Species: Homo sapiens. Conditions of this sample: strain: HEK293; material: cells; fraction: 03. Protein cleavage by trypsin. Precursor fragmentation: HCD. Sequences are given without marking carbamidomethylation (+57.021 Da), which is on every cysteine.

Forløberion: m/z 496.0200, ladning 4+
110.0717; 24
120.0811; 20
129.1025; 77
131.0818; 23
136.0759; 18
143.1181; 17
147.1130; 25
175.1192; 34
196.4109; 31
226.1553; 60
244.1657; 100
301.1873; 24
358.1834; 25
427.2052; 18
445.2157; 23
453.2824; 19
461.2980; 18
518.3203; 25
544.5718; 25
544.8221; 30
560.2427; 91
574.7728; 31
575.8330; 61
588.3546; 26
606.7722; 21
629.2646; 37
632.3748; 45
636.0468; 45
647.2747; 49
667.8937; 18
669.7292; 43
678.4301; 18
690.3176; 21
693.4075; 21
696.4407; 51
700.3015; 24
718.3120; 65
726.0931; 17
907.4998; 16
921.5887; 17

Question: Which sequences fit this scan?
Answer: {"RNSSDSAIDNPKPNKLPK": "firm"}

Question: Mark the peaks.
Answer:
mz,ion
244.1657,y2
560.2427,b5
129.1025,y1-H2O
718.3120,b7
575.8330,y10^2
226.1553,y2-H2O
696.4407,y6
647.2747,b6
632.3748,y11^2
629.2646,b6-H2O
147.1130,y1
358.1834,b3
518.3203,y9^2
700.3015,b7-H2O
445.2157,b4
690.3176,a7
453.2824,internal PNKL
667.8937,y12^2
461.2980,y8^2
678.4301,internal PKPNKL
427.2052,b4-H2O
921.5887,y8

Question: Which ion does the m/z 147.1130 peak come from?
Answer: You are looking at y1 at m/z 147.1130, which corresponds to the last residue (K), charge 1+.